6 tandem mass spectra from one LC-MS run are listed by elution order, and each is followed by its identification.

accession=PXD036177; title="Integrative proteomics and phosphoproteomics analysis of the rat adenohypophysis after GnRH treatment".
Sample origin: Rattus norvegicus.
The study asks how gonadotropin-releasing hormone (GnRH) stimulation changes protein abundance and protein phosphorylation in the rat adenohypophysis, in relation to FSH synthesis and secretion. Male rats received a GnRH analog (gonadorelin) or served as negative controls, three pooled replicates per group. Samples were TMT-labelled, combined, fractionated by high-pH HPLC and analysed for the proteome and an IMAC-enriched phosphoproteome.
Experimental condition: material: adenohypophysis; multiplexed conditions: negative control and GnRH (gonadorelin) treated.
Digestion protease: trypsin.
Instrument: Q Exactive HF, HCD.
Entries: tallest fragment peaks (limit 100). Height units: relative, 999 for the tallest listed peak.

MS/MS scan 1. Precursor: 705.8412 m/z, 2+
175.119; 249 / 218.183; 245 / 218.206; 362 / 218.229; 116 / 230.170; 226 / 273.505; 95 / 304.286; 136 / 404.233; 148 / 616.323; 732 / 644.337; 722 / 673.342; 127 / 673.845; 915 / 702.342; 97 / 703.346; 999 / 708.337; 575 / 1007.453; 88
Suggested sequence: (+229.16)-SSPSDPM(+15.99)TTSR
Reliability: strong, 90%
Molecular formula: C53[13C]4H96N15[15N]O23S | Monoisotopic mass: 1409.6659 Da | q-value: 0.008 | Protein match: Neuro-oncological ventral antigen 1, isoform CRA_b (Nova1, A6HBF6)
Marked peaks: y(1) at 175.119, cleaved tag at 230.170, b(2) at 404.233, y(6)-CH4SO at 644.337, p-CH4SO++ at 673.845, b(5) at 703.346, y(6) at 708.337, y(9) at 1007.453

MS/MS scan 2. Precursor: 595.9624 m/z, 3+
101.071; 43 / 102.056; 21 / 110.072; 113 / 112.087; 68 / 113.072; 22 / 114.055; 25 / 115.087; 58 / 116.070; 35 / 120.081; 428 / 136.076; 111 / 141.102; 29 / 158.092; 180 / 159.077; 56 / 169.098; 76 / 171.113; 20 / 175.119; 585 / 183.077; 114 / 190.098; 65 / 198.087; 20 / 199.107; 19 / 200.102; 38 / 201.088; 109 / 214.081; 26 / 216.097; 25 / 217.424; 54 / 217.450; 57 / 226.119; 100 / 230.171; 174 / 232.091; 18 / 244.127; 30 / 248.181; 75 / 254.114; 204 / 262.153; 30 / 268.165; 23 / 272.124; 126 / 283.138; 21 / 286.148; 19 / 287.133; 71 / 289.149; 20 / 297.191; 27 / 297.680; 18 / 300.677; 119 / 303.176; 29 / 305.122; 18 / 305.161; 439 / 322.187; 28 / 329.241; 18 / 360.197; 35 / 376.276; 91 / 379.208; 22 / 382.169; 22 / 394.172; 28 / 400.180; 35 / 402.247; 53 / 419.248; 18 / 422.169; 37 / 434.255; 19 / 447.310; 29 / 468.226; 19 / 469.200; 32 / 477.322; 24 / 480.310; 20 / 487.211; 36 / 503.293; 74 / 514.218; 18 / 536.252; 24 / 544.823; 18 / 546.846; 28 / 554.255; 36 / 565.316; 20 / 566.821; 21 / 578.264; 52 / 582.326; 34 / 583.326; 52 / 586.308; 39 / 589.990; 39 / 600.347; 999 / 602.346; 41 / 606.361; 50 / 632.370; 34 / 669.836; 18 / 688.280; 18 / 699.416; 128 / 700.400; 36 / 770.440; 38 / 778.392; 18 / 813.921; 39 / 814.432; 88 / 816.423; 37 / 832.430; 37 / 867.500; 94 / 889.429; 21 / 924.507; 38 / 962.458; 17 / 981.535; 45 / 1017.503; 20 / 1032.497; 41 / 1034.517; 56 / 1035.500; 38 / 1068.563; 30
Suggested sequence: (+42.01)-ASAQSSGSSGGPAVPTVQR
Reliability: very strong, 99%
Molecular formula: C72H120N24O29 | Monoisotopic mass: 1784.8653 Da | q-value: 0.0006 | Protein match: Staphylococcal nuclease domain-containing protein 1 (Snd1, Q66X93)
Marked peaks: imm Q at 101.071, imm R-NH3 at 112.087, b(1) at 114.055, internal PA-CO at 141.102, y(1)-NH3 at 158.092, internal SA at 159.077, internal PA at 169.098, internal AV at 171.113, y(1) at 175.119, b(2)-H2O at 183.077, internal QS-H2O at 198.087, internal PT at 199.107, internal AQ at 200.102, b(2) at 201.088, internal SSG-H2O at 214.081, internal QS at 216.097, internal GPA at 226.119, internal SSG at 232.091, a(3) at 244.127, b(3)-H2O at 254.114, internal PAV at 268.165, b(3) at 272.124, internal GGPA at 283.138, y(2)-NH3 at 286.148, internal SAQ at 287.133, y(5)++ at 300.677, y(2) at 303.176, b(4)-H2O at 382.169, b(4) at 400.180, y(3) at 402.247, y(8)++ at 434.255, b(5)-H2O at 469.200, b(5) at 487.211, y(4) at 503.293, y(5)-H2O at 582.326, y(5)-NH3 at 583.326, y(5) at 600.347, y(6) at 699.416, y(7) at 770.440, y(8) at 867.500, y(10) at 981.535, y(11) at 1068.563

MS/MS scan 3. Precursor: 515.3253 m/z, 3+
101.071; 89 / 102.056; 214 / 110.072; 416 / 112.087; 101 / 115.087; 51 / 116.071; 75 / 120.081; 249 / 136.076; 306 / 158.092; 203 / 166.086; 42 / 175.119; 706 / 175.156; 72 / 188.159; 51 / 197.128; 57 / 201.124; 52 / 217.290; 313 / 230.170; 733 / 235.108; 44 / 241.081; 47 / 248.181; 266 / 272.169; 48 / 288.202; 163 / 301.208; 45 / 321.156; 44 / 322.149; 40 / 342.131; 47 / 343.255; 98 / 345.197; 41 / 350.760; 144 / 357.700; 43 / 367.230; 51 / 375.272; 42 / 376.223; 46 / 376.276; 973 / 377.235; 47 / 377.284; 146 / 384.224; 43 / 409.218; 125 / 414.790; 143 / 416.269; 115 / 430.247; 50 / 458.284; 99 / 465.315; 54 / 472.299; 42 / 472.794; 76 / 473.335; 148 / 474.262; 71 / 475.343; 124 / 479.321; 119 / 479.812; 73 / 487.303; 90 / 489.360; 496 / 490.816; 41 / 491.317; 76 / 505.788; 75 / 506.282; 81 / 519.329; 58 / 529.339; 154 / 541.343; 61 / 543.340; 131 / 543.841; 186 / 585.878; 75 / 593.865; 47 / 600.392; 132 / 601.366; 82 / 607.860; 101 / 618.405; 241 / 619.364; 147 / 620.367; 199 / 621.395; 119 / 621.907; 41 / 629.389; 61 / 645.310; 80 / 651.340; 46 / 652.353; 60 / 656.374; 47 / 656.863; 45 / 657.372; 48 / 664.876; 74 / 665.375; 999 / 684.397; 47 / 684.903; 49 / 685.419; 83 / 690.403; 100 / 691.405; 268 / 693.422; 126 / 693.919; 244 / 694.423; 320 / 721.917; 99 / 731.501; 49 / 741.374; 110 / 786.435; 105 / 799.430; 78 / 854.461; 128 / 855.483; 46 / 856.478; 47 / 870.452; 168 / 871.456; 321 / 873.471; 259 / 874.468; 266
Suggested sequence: (+229.16)-LDK(+229.16)ELLAQR
Reliability: strong, 90%
Molecular formula: C63[13C]8H124N16[15N]2O19 | Monoisotopic mass: 1542.9499 Da | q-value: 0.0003 | Protein match: Cingulin (Cgn, A0ABK0LBY8)
Marked peaks: imm Q at 101.071, imm E at 102.056, imm R-NH3 at 112.087, y(1)-NH3 at 158.092, y(1) at 175.119, cleaved tag at 230.170, b(1) at 343.255, b(2) at 458.284, b(4)++ at 472.794, y(4) at 487.303, b(5)++ at 529.339, y(7)++ at 543.841, b(6)++ at 585.878, y(5) at 600.392, y(8)++ at 601.366, b(7)++ at 621.395, b(8)++ at 685.419

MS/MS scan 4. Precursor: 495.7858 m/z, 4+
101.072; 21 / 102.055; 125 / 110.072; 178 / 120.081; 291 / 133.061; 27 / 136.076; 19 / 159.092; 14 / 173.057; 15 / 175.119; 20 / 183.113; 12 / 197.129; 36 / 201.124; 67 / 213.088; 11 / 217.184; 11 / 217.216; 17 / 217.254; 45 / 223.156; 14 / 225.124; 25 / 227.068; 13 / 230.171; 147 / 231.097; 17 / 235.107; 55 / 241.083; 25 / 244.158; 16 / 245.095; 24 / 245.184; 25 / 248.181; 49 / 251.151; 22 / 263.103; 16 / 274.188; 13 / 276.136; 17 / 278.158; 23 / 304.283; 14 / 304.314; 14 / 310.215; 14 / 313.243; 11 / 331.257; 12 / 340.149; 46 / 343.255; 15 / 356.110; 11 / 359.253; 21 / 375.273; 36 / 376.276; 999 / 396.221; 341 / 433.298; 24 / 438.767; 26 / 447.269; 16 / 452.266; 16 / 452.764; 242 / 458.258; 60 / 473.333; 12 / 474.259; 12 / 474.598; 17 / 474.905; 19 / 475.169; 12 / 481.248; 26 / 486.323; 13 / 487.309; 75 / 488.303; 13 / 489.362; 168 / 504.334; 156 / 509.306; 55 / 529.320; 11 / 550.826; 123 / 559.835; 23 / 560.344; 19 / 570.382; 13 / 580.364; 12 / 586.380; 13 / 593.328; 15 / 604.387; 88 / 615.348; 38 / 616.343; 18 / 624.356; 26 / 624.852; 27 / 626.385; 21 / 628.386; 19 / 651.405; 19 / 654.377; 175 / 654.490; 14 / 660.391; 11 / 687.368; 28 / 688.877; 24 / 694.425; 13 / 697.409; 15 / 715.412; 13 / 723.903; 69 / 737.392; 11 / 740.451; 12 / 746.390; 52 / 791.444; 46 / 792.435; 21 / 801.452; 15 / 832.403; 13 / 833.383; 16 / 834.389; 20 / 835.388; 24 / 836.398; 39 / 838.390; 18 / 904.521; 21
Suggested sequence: (+229.16)-NNPVHLITEEDLK(+229.16)
Reliability: very strong, 99%
Molecular formula: C82[13C]8H148N20[15N]2O27 | Monoisotopic mass: 1979.1093 Da | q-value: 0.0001
Marked peaks: imm E at 102.055, imm H at 110.072, internal PV at 197.129, internal TE-H2O at 213.088, internal HL-CO at 223.156, cleaved tag at 230.171, internal TE at 231.097, y(2)++ at 245.184, internal HL at 251.151, y(1)-NH3 at 359.253, y(1) at 376.276, b(5)++ at 396.221, internal PVHL at 447.269, b(6)++ at 452.764, b(2) at 458.258, internal TEED at 475.169, y(2) at 489.362, b(7)++ at 509.306, b(8)-H2O++ at 550.826, b(8)++ at 559.835, y(3)-H2O at 586.380, y(3) at 604.387, b(9)-H2O++ at 615.348, b(9)++ at 624.356, b(9)++ isotope at 624.852, a(4) at 626.385, b(4) at 654.377, b(10)++ at 688.877, y(4)-H2O at 715.412, b(11)-H2O++ at 737.392, b(11)++ at 746.390, b(5) at 791.444, b(6) at 904.521

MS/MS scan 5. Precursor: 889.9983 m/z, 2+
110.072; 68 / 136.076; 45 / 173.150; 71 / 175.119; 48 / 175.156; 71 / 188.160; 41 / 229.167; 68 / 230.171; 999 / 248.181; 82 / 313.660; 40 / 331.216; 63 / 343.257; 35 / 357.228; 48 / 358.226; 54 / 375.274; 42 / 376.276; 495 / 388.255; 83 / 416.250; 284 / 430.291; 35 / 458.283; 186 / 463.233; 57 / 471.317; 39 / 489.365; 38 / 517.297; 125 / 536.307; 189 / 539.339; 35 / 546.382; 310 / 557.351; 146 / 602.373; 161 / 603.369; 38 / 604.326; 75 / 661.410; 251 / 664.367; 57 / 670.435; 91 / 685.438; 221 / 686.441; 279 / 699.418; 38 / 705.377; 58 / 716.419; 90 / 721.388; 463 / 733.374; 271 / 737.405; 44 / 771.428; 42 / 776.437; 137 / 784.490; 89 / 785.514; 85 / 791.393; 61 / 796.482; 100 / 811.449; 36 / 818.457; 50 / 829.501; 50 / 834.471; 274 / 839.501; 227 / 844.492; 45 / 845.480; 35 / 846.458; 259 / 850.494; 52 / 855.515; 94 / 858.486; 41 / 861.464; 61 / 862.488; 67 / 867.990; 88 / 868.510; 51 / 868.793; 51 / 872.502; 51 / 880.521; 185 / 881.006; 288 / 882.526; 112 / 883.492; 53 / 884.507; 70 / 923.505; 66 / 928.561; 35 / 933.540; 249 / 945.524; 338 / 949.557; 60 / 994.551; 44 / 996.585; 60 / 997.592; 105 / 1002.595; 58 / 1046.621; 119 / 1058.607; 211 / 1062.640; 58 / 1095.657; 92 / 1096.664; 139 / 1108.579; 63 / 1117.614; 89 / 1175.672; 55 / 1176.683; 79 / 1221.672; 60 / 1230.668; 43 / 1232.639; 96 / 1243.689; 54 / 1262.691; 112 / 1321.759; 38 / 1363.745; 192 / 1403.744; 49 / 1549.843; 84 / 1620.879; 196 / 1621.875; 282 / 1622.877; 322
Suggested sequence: (+229.16)-WTSEIVIGQC(+57.02)K(+229.16)
Reliability: very strong, 99%
Molecular formula: C74[13C]8H133N17[15N]2O22S | Monoisotopic mass: 1777.9802 Da | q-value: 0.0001
Marked peaks: cleaved tag at 230.171, y(1) at 376.276, a(1) at 388.255, b(1) at 416.250, b(2) at 517.297, y(2) at 536.307, b(3) at 604.326, y(3) at 664.367, a(4) at 705.377, y(4) at 721.388, b(4) at 733.374, a(5) at 818.457, y(5) at 834.471, b(5) at 846.458, y(6) at 933.540, b(6) at 945.524, y(7) at 1046.621, b(7) at 1058.607, y(8) at 1175.672, y(8) isotope at 1176.683, b(9) at 1243.689, y(9) at 1262.691, y(10) at 1363.745

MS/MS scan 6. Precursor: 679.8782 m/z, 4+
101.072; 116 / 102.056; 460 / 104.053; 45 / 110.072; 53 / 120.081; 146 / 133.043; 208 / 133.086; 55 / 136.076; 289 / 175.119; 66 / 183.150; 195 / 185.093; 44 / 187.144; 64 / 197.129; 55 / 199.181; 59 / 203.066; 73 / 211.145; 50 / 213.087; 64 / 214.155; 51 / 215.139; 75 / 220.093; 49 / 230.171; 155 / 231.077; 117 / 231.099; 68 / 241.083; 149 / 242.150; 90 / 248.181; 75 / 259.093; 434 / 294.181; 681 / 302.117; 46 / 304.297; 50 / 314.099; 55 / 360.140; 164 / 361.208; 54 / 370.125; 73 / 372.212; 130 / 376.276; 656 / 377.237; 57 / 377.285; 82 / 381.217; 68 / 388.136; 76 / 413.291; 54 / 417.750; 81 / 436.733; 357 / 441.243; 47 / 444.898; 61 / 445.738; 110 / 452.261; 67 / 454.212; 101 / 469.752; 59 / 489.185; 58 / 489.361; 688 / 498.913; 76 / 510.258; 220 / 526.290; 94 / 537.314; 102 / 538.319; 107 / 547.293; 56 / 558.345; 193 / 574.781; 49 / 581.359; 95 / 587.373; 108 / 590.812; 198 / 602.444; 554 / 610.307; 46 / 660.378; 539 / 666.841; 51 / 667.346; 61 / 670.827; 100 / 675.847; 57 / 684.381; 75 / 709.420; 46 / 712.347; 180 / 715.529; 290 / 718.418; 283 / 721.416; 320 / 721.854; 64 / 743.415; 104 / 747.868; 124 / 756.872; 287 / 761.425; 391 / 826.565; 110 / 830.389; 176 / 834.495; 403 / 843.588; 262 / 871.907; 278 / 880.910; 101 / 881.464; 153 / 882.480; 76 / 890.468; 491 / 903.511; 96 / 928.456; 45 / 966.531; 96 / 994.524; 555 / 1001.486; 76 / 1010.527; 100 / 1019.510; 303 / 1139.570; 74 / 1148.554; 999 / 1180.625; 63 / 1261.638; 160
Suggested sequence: (+229.16)-TLHQGDGLEC(+57.02)TAM(+15.99)TIQILLK(+229.16)
Reliability: very strong, 99%
Molecular formula: C112[13C]8H204N28[15N]2O36S2 | Monoisotopic mass: 2715.4705 Da | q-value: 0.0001
Marked peaks: imm Q at 101.072, imm E at 102.056, imm M at 104.053, imm H at 110.072, imm C(cam) at 133.043, cleaved tag at 230.171, y(1) at 376.276, b(6)++ at 441.243, b(7)++ at 469.752, y(2) at 489.361, b(8)++ at 526.290, b(3) at 581.359, b(9)++ at 590.812, y(3) at 602.444, b(10)++ at 670.827, b(4) at 709.420, b(11)-H2O++ at 712.347, y(4) at 715.529, b(12)-H2O++ at 747.868, b(12)++ at 756.872, y(5)-NH3 at 826.565, b(13)++ at 830.389, y(5) at 843.588, b(14)-H2O++ at 871.907, b(14)++ at 880.910, b(6) at 881.464, b(15)-H2O++ at 928.456, b(16)++ at 1001.486, b(9) at 1180.625